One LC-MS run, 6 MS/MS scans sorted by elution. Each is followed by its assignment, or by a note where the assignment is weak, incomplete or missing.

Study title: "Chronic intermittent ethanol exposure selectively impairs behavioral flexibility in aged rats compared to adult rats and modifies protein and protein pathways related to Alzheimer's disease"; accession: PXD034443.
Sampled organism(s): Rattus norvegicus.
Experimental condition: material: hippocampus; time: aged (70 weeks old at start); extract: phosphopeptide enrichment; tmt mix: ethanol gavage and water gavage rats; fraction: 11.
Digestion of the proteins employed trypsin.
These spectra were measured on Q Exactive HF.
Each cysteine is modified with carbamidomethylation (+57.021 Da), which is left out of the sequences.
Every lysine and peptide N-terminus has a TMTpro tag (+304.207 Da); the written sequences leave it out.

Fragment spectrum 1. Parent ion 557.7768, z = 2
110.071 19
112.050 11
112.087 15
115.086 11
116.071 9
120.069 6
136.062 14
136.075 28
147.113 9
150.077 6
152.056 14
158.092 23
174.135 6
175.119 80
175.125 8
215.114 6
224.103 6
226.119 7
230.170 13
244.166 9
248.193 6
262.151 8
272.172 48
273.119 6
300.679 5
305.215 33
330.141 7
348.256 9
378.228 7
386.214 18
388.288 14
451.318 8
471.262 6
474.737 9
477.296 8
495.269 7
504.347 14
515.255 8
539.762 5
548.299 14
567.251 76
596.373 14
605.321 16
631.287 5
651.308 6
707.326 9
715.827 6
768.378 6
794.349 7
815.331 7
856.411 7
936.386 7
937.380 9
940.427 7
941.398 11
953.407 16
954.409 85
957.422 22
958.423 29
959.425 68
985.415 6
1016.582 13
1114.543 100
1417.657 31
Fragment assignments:
1114.543	p
175.119	y1
567.251	y5
305.215	tag ion
136.075	imm(Y)
158.092	y1-NH3
605.321	b3
112.087	imm(R-NH3)
548.299	b2
940.427	b6
330.141	y3-NH3
273.119	y2-NH3
768.378	b4
Shortlist:
1. QDGYGDR, fairly high, 85%
Modifications: only the fixed ones
Elemental formula: C40[13C]7H72N12[15N]2O17
Calculated mass: 1113.5375 Da
Precursor error: +1.3 ppm
Measured neutral mass: 1113.539 Da

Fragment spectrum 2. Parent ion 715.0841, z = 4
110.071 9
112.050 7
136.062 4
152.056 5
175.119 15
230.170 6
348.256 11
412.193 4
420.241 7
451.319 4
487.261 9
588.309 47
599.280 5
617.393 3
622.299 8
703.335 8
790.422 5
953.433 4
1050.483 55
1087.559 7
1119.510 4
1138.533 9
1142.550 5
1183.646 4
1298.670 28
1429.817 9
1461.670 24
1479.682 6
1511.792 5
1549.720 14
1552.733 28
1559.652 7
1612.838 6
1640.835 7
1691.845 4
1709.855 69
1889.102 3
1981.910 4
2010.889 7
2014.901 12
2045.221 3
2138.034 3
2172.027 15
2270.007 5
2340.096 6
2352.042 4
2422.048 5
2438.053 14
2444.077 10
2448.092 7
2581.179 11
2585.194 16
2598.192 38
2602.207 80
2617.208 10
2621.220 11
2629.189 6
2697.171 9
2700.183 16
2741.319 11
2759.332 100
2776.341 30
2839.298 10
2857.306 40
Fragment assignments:
1709.855	b10-H3PO4
1050.483	y9
588.309	y5
2857.306	p
1298.670	b6
1461.670	y13-H3PO4
175.119	y1
2172.027	b14-H3PO4
487.261	y4
703.335	y6
622.299	b3
1640.835	b9
1559.652	y13
420.241	b1
2340.096	y18-H3PO4
1612.838	a9
1511.792	b8
2270.007	b14
1119.510	y10-H3PO4
1183.646	b5
953.433	y8
2138.034	y16-H3PO4
Shortlist:
1. DSDKEDGRES(+79.97)PSYDTPSQR, high, 99%
Modifications: phosphorylation on S10
Elemental formula: C102[13C]14H184N29[15N]4O48P
Calculated mass: 2856.3060 Da
Precursor error: +0.4 ppm
Protein's organism: Rattus norvegicus
Measured neutral mass: 2856.307 Da

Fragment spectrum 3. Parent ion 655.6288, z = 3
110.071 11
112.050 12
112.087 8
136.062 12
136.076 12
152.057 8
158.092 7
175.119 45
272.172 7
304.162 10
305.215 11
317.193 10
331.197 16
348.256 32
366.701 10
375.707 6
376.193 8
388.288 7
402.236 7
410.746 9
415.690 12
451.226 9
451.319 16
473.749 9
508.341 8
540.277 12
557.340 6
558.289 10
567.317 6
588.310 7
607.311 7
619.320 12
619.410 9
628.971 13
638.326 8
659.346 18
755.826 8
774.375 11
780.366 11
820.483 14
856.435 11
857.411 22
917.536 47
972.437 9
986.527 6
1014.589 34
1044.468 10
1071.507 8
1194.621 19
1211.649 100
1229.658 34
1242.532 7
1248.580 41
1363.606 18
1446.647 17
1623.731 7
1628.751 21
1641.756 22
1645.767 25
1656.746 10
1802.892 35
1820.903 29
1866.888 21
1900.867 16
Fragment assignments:
175.119	y1
857.411	y9-CH4SO
659.346	y7
415.690	b4++
774.375	y8
305.215	tag ion
1044.468	b6
317.193	y3
366.701	b4-H3PO4++
473.749	b6-H3PO4++
972.437	y10-CH4SO
112.087	imm(R-NH3)
1071.507	y11-CH4SO
158.092	y1-NH3
1242.532	b8-CH4SO
588.310	y6
Shortlist:
1. SRS(+79.97)DVDM(+15.99)DAAAEAAR, low, 50%
2. S(+79.97)RSDVDM(+15.99)DAAAEAAR, very low, 35%
The doubt is over which residue is modified.
Protein's organism: Rattus norvegicus
Measured neutral mass: 1963.865 Da

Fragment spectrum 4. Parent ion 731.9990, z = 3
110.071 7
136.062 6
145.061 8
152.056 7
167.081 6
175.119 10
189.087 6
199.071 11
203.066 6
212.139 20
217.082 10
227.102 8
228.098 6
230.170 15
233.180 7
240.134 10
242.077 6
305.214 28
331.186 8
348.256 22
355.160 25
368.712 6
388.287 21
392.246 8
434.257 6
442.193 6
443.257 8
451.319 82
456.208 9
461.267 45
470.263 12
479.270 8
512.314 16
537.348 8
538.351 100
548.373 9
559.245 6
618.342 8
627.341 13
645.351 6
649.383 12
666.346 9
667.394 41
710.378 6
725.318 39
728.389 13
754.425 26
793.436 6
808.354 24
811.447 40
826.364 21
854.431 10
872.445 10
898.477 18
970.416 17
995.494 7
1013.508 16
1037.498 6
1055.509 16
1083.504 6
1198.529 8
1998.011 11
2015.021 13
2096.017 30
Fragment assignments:
538.351	y2
451.319	y1
461.267	b2-H3PO4
667.394	y3
811.447	y5
725.318	b4-H2O
305.214	tag ion
754.425	y4
826.364	b5-H3PO4
898.477	y6
970.416	b7-H3PO4
1013.508	y7
649.383	y3-H2O
199.071	internal-SE-H2O
217.082	internal-SE
392.246	b1
145.061	internal-GS
1198.529	b9-H3PO4
995.494	y7-H2O
1083.504	b8-H3PO4
203.066	internal-DS
189.087	internal-SE-CO
793.436	y5-H2O
559.245	b2
645.351	b4-H3PO4
368.712	y4-H2O++
Shortlist:
1. SS(+79.97)PST(+79.97)GSLDSGSESK, low, 45%
2. SS(+79.97)PS(+79.97)TGSLDSGSESK, very low, 35%
3. SS(+79.97)PSTGS(+79.97)LDSGSESK, very low, 15%
The doubt is over which residue is modified.
Protein's organism: Rattus norvegicus
Measured neutral mass: 2192.975 Da

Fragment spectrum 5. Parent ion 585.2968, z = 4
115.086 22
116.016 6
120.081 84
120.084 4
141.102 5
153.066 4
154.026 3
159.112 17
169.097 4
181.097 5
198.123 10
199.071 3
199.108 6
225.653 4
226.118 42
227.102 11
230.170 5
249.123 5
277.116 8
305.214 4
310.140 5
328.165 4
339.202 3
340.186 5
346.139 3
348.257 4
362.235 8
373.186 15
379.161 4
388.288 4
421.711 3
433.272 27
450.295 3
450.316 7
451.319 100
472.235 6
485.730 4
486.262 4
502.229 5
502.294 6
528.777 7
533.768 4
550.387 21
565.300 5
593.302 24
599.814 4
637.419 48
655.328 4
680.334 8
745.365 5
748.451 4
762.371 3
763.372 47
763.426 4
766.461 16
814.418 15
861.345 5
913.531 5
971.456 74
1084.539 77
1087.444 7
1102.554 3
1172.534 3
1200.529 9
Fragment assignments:
451.319	y1
120.081	imm(F)
637.419	y3
763.372	b5-H3PO4
226.118	internal-PQ
433.272	b2
593.302	b3
550.387	y2
766.461	y4
373.186	internal-PQF
227.102	internal-PE
198.123	internal-PQ-CO
1200.529	b8
362.235	b1
277.116	internal-FE
680.334	b4
1087.444	b7
199.108	internal-PE-CO
913.531	y5
565.300	internal-PELPQ
340.186	internal-PEL
502.229	internal-PQFE
249.123	internal-FE-CO
861.345	b5
748.451	y4-H2O
305.214	tag ion
1102.554	b8-H3PO4
339.202	internal-LPQ
1172.534	a8
Shortlist:
1. GACST(+79.97)PELPQFESVK, fairly high, 95%
Modifications: phosphorylation on T5
Elemental formula: C87[13C]14H163N20[15N]4O34PS
Calculated mass: 2337.1573 Da
Precursor error: +0.3 ppm
Protein's organism: Rattus norvegicus
Measured neutral mass: 2337.158 Da

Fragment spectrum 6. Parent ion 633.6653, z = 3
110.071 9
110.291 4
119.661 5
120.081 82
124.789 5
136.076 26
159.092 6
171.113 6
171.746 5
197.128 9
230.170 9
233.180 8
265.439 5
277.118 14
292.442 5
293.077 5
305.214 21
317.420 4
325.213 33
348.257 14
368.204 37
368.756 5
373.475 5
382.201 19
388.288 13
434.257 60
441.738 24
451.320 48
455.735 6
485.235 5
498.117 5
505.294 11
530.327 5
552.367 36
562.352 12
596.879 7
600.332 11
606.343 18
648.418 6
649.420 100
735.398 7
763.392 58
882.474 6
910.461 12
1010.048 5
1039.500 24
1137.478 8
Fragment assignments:
649.420	y3
120.081	imm(F)
434.257	b1
763.392	b4-H3PO4
451.320	y1
552.367	y2
325.213	y3++
136.076	imm(Y)
1039.500	b6-H3PO4
305.214	tag ion
277.118	internal-FE
910.461	b5-H3PO4
600.332	b3-H3PO4
1137.478	b6
Shortlist:
1. EPS(+79.97)YFEIPTK, high, 99%
Modifications: phosphorylation on S3
Elemental formula: C73[13C]14H134N13[15N]4O27P
Calculated mass: 1897.9724 Da
Precursor error: +0.9 ppm
Measured neutral mass: 1897.974 Da